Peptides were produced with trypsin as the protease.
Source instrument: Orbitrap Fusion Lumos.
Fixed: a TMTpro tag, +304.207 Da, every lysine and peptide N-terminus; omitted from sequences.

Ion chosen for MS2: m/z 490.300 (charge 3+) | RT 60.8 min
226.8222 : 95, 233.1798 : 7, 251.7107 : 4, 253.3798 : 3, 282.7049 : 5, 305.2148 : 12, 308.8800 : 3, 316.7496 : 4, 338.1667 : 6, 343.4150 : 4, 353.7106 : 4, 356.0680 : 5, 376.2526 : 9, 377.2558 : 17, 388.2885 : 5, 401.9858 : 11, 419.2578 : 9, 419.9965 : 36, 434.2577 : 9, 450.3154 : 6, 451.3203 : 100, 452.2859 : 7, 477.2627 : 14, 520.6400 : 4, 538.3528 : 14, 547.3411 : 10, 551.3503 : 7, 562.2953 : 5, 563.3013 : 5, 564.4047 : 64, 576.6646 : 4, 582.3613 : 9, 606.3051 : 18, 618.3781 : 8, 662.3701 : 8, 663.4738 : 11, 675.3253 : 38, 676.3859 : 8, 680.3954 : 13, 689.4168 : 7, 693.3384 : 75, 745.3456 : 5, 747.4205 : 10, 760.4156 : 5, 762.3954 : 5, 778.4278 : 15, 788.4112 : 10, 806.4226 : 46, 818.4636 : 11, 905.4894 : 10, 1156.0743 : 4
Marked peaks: 451.3203 y1; 564.4047 y2; 282.7049 y2^2; 663.4738 y3; 477.2627 b2; 606.3051 b3; 693.3384 b4; 806.4226 b5; 905.4894 b6; 675.3253 b4-18; 788.4112 b5-18; 778.4278 a5; 305.2148 tag ion
Match: GDESLVIK, almost certain, 98%
Modified residues: only the fixed ones | Share of listed intensity explained: 52% | Cleavages seen: 6 of 7 | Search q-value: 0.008 | Order not shown by the fragments: G1-D2